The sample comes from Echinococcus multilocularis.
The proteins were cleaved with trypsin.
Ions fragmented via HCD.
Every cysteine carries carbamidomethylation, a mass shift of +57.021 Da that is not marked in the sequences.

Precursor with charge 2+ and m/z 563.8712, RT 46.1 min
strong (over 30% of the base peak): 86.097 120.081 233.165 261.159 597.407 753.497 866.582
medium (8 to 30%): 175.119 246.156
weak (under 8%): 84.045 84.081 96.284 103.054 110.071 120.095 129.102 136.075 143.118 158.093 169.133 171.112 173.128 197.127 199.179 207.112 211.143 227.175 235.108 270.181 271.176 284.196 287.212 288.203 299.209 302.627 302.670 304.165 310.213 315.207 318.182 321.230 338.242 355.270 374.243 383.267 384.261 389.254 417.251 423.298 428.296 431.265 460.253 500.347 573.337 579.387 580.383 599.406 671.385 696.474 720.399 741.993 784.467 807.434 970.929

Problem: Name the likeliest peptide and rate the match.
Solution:
1. FLLGVPVLLR (99%)

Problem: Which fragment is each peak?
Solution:
86.097,immonium L/I
120.081,immonium F
143.118,int(LG-CO)
158.093,y1-NH3
169.133,int(VP-CO)
171.112,int(LG)
175.119,y1
197.127,int(VP)
199.179,int(LL-CO)
227.175,int(LL)
233.165,a2
261.159,b2
270.181,int(LGV)
271.176,y2-NH3
284.196,int(LLG)
288.203,y2
299.209,y5++
310.213,int(PVL)
374.243,b3
383.267,int(LLGV)
384.261,y3-NH3
423.298,int(PVLL)
431.265,b4
580.383,y5-NH3
597.407,y5
696.474,y6
753.497,y7
866.582,y8
Probable second peptide in the scan: KPLAGGFLVSFLVDAR, charge 3, m/z 564.00; its peaks: y2 246.156, y4 460.253, y5 573.337, b7 671.385, y6 720.399, b8 784.467, y7 807.434